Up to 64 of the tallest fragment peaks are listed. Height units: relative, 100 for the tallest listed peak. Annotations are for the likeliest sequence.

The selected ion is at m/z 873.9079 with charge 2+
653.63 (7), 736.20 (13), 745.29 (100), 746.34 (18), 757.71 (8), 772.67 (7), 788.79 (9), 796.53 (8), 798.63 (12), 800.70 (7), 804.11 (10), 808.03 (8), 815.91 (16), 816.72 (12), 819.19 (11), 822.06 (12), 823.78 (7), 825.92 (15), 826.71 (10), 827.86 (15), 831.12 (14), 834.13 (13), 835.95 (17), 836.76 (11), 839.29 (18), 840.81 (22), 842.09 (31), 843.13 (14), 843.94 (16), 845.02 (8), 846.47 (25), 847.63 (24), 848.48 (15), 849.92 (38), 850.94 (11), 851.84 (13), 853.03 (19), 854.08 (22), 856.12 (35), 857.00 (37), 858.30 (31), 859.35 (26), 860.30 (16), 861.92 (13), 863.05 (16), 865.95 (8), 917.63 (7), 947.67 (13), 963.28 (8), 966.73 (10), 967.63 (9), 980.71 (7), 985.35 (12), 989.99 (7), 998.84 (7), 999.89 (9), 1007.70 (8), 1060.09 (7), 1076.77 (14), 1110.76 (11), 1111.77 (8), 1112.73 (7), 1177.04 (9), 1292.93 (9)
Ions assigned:
846.47  y9
947.67  y10 +T
745.29  y15(2+)
Assignment: EEPVSEETNLDSAGAAK
ID confidence: probable, 90%
Mods: none
Elemental formula: C71H115N19O32
Cleavages seen: 3 of 16
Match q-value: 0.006
Protein: Uncharacterized protein (SELMODRAFT_443333, D8S0I6)
Protein positions: 524-540
Residues whose order the peaks leave open: P3-E7, N9-K17

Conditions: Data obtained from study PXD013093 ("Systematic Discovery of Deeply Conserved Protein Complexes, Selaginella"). Sample from Selaginella moellendorffii. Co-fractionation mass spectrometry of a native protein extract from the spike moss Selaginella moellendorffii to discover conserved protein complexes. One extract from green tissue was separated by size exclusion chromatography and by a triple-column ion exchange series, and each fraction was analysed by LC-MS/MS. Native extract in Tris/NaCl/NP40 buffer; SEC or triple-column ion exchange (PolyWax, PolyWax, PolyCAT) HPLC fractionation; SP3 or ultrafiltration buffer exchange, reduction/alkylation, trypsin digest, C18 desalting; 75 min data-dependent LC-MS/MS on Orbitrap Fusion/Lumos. Experimental condition: run type: fraction series; material: green tissue; extract: native protein extract, size exclusion chromatography; fraction: SEC fraction 04. The peptides result from digestion with trypsin. These spectra were measured on Orbitrap Fusion Lumos. Fragments were measured at unit resolution, so match them within 0.5 m/z.